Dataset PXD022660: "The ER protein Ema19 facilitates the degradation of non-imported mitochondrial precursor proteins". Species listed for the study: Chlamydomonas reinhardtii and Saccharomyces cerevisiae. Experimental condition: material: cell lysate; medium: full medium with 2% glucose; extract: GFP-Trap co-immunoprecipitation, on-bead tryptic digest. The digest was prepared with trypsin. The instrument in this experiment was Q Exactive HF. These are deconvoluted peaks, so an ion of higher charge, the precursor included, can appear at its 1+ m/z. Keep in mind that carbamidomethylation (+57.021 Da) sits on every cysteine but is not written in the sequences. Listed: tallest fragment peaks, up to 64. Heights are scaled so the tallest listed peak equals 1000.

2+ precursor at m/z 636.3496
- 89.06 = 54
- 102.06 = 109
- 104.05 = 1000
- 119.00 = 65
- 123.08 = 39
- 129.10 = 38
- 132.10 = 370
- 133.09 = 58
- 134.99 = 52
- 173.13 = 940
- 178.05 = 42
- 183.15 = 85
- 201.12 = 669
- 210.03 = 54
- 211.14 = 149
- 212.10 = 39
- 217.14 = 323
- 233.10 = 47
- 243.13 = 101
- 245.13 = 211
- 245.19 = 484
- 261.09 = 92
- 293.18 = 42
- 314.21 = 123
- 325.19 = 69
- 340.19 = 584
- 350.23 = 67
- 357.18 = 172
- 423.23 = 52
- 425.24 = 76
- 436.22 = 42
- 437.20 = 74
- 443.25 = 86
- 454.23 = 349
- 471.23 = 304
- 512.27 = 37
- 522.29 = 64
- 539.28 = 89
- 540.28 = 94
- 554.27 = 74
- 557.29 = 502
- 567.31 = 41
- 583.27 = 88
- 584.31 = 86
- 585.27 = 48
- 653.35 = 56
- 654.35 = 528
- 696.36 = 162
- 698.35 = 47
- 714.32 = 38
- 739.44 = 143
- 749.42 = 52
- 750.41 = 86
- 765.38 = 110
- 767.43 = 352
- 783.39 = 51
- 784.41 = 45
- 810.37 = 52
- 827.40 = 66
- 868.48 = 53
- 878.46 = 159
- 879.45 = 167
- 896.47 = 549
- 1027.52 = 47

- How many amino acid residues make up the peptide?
  Residues: 11.

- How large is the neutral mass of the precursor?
  1270.685 Da, found by subtracting 1.00728 from the m/z and multiplying the difference by 2.

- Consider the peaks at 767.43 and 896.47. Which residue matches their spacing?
  A gap of 129.04 fits glutamate (E), residue mass 129.04.

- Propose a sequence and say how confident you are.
  TVIENPLEMLL 99%

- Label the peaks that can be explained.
  imm(E) (102.06); imm(M) (104.05); y1 (132.10); a2 (173.13); internal-PL-CO (183.15); b2 (201.12); internal-PL (211.14); internal-NP (212.10); internal-ML-CO (217.14); internal-EM-CO (233.10); internal-IE (243.13); internal-ML (245.13); y2 (245.19); internal-EM (261.09); b3 (314.21); internal-NPL (325.19); internal-PLE (340.19); internal-IEN (357.18); b4-H2O (425.24); b4 (443.25); internal-IENP (454.23); internal-PLEM (471.23); b5-H2O (539.28); b5 (557.29); b6 (654.35); a7 (739.44); b7-H2O (749.42); b7-NH3 (750.41); b7 (767.43); a8 (868.48); b8-H2O (878.46); b8-NH3 (879.45); b8 (896.47)

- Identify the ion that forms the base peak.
  The annotation at m/z 104.05 is imm(M), which stands for the immonium ion of methionine.

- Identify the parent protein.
  Dihydrolipoyllysine-residue acetyltransferase component of pyruvate dehydrogenase complex, mitochondrial (LAT1, P12695, Saccharomyces cerevisiae), residues 472 to 482.